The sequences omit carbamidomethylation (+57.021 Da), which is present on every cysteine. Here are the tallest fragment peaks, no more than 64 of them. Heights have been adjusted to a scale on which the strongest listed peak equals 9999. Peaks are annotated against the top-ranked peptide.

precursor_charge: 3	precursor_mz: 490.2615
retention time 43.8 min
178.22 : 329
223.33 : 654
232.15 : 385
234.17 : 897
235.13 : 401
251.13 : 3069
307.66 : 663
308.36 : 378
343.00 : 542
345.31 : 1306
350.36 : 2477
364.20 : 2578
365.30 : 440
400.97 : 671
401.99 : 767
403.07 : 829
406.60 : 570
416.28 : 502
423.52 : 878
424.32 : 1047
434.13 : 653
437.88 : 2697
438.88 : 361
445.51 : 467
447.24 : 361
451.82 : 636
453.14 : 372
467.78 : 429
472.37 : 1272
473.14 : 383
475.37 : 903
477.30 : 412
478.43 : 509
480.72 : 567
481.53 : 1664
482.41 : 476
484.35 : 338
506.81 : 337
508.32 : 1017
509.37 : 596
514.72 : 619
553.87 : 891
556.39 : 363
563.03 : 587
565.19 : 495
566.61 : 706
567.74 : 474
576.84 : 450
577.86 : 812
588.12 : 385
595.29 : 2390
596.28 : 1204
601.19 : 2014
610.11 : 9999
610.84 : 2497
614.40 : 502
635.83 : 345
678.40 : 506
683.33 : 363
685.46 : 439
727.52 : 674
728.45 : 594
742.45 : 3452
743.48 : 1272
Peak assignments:
y2: 232.15
b2: 251.13
y3: 345.31
b6(2+): 364.20
b7(2+): 437.88
b8-H2O(2+): 472.37
b8(2+): 481.53
y4: 508.32
b9-H2O(2+): 553.87
y5: 595.29
y5 13C: 596.28
y10(2+): 610.11
b5: 614.40
b6: 727.52
y6: 742.45
y6 13C: 743.48
Putative peptide: LHPHEIFSYLGR (99%)
Modifications: none | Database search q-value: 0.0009 | From protein: Proteasome subunit beta (ACA1_159830, L8HAD3) | Position in protein: 129-140 | Residues the ladder does not order: L1-H2, P3-E5, G11-R12

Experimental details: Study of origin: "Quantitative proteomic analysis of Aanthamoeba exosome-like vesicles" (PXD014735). Material from Acanthamoeba castellanii was analysed. The study characterises extracellular vesicles released by the free-living amoeba Acanthamoeba castellanii and tests their effects on host cells. Vesicles purified from culture supernatant were profiled by label-free LC-MS/MS proteomics in a single run. Conditions of this sample: strain: ATCC 30010; material: extracellular vesicles from culture supernatant; medium: PYG medium (proteose peptone yeast extract glucose); extract: exosome-like vesicle protein, trypsin digest, desalted. Peptides were generated by digestion with trypsin. How were the spectra acquired? On LTQ Orbitrap, using CID. Expect fragment mass errors of up to 0.5 m/z.